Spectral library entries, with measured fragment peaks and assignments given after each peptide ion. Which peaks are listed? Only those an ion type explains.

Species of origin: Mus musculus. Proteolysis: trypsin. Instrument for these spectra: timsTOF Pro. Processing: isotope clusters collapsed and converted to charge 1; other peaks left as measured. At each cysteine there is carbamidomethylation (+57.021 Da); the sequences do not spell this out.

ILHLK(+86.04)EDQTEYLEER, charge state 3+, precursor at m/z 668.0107
433.206 3 y3
468.260 5 b7(2+)
546.290 18 y4
638.822 12 b10-NH3(2+)
709.349 100 y5
785.414 5 b12(2+)
820.380 4 y6-H2O
820.503 11 b6
838.401 25 y6
935.502 4 b7
939.450 30 y7
1063.585 20 b8
1146.608 9 b9-H2O
1164.629 22 b9
1293.664 29 b10
Assignment confidence: 90%

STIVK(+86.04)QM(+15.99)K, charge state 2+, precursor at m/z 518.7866
284.158 9 b3-H2O
294.147 2 y2
302.176 6 b3
368.203 2 y5(2+)
373.243 2 a4
401.239 3 b4
404.193 4 y3-H2O
422.207 10 y3
424.750 11 y6(2+)
572.342 7 y4-CH4SO
597.359 2 b5-H2O
619.312 1 y4-NH3
636.335 51 y4
671.406 2 y5-CH4SO
735.406 79 y5
743.434 3 b6
848.487 46 y6
890.450 1 b7
931.539 23 y7-H2O
1036.566 100 p
Assignment confidence: 90%